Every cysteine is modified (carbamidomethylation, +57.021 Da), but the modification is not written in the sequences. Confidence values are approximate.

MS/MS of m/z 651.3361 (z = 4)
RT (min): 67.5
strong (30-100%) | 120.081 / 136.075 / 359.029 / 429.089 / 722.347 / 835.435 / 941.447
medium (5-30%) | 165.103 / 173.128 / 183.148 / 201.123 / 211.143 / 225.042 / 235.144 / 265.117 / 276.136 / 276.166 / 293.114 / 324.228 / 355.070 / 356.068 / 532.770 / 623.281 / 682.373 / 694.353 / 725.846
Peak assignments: {"y2": 276.166, "y8": 941.447, "y12²⁺": 682.373, "b6": 623.281, "b7": 722.347, "b8": 835.435, "a7": 694.353, "int(PI-CO)": 183.148, "int(PI)": 211.143, "int(FQ)": 276.136, "int(PIL)": 324.228, "imm. F": 120.081}
Rank 1: AAHVDEVLFQEPILVVNHDAETR (90%)
Chemical formula: C115H180N32O37 | Theoretical neutral mass: 2601.3187 Da | Precursor mass error: -1.3 ppm | Matched intensity: 51% | Cleavages seen: 6 of 22 | Precursor neutral mass: 2601.315 Da

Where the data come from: Recorded for this sample: organism: Medusavirus; material: purified virus particles; extract: whole virion proteins, tryptic digest; genome: AP018495. Enzyme used for proteolysis: trypsin. Instrument | Q Exactive Plus.